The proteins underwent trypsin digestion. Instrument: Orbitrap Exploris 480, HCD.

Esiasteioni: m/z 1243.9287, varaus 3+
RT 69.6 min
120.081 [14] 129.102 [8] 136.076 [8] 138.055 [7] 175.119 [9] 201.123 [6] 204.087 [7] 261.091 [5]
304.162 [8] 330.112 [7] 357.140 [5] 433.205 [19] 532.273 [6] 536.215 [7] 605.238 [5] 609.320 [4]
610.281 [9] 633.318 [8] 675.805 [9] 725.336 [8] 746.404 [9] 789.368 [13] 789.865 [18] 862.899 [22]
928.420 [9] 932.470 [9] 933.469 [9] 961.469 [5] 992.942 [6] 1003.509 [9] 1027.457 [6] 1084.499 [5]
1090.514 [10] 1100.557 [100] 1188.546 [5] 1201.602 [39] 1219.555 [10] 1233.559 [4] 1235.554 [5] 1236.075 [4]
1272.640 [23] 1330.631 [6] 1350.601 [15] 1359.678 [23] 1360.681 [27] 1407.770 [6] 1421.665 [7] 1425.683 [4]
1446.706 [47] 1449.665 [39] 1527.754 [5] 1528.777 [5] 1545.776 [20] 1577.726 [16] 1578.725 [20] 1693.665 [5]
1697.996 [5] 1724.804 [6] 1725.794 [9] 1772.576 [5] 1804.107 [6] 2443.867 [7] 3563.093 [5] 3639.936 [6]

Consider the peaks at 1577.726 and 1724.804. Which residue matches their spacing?
The separation is 147.078, consistent with phenylalanine (F) at residue mass 147.068.

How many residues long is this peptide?
The peptide is 33 residues long.

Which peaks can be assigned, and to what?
{"175.119": "y1", "304.162": "y2", "433.205": "y3", "532.273": "y4", "633.318": "y5", "746.404": "y6", "932.470": "y8", "1003.509": "y9", "1100.557": "y10", "1201.602": "y11", "1272.640": "y12", "1359.678": "y13", "1446.706": "y14", "1545.776": "y15", "961.469": "b8", "1090.514": "b9", "1219.555": "b10", "610.281": "b10²⁺", "1350.601": "b11", "675.805": "b11²⁺", "1449.665": "b12", "725.336": "b12²⁺", "1577.726": "b13", "789.368": "b13²⁺", "1724.804": "b14", "862.899": "b14²⁺", "928.420": "b15²⁺", "992.942": "b16²⁺", "1527.754": "y15-H2O", "1027.457": "b17-H2O²⁺", "1421.665": "a12", "201.123": "int(SL)", "261.091": "int(EM)", "536.215": "int(QFME)", "120.081": "imm. F", "136.076": "imm. Y", "789.865": "b13²⁺ iso1", "933.469": "y8 iso1", "1360.681": "y13 iso1", "1578.725": "b13 iso1", "1725.794": "b14 iso1"}

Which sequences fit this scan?
LAEQAERYEEMVQFMESLVSSATPAGELTVEER
Estimated probability: 99%

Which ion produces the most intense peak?
The peak at m/z 1100.557 belongs to y10, i.e. the last 10 residues (PAGELTVEER), charge 1+.

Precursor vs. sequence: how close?
With a calculated m/z of 1243.9256, the error comes to +2.5 ppm.